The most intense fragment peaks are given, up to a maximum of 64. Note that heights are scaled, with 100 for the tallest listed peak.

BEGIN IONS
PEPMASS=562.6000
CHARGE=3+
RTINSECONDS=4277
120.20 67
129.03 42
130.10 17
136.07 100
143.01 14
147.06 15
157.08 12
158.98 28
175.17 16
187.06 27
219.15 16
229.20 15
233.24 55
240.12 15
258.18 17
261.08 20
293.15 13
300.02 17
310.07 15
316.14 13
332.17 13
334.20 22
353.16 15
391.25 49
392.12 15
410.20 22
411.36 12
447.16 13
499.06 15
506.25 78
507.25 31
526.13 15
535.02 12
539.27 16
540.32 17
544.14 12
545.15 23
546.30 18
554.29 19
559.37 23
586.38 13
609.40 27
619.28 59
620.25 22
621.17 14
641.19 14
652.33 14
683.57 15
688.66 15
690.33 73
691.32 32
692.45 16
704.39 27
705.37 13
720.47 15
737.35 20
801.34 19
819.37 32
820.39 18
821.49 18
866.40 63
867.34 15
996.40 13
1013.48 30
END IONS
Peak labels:
* 120.20 = imm(F)
* 136.07 = imm(Y)
* 157.08 = y1-H2O
* 175.17 = y1
* 240.12 = b2-H2O
* 258.18 = b2
* 353.16 = b3-H2O
* 391.25 = y3
* 392.12 = y3 13C
* 410.20 = y7^2 or b4-H2O
* 506.25 = y4
* 507.25 = y4 13C
* 539.27 = b5-H2O
* 619.28 = y5
* 620.25 = y5 13C
* 690.33 = y6
* 691.32 = y6 13C
* 704.39 = b6
* 705.37 = b6 13C
* 819.37 = y7
* 820.39 = y7 13C
* 996.40 = b8
Sequence: EQLGEFYEALDCLR
Certainty: 99%
Precursor error: +0.9 ppm; Backbone bonds with an ion: 8 of 13; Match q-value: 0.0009; Protein match: Alpha-1-acid glycoprotein 1 (ORM1, P02763); Location: 154-167; Order taken from the database: E1-Q2, L3-F6, C12-L13

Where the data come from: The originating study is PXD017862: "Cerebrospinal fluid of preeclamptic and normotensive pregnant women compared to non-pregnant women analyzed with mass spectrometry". The specimen is from Homo sapiens. Digested with trypsin. Fragmentation: HCD; instrument: Orbitrap Fusion Lumos. The fragment scans are low resolution (about ±0.5 m/z).